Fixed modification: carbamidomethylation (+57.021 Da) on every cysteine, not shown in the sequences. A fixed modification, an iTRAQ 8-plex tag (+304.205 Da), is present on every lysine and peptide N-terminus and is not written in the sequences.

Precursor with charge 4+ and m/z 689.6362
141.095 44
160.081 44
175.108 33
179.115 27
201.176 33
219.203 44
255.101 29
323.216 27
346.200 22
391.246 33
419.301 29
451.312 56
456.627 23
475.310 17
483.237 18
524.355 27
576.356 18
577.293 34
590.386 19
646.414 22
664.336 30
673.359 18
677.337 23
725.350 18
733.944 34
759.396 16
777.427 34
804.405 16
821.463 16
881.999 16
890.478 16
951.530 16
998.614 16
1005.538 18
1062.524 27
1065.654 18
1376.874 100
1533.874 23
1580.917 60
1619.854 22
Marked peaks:
b9+	1580.92
y5+	577.29
b8++	733.94
y6+	664.34
y10+	1062.52
y9+	1005.54
y14++	759.40
y8+	890.48
Candidate: KVETATVENIGDLLSSSIDR
Chance of being right: 90%
Elemental formula: C104[13C]14H203N31[15N]2O41
Intensity explained: 21%
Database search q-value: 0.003
Precursor neutral mass: 2754.516 Da

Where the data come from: Sample origin: Mus musculus. The sample: material: cultured fibroblast cells; time: 24 h treatment; medium: DMEM with 10% fetal bovine serum; mixed in run: normal NIH-3T3 and Ras-transformed NIH-3T3 cells treated with vehicle (DMSO), geldanamycin, PU-H71 or pochoxime A. Enzyme: trypsin. Data were collected on TripleTOF 5600.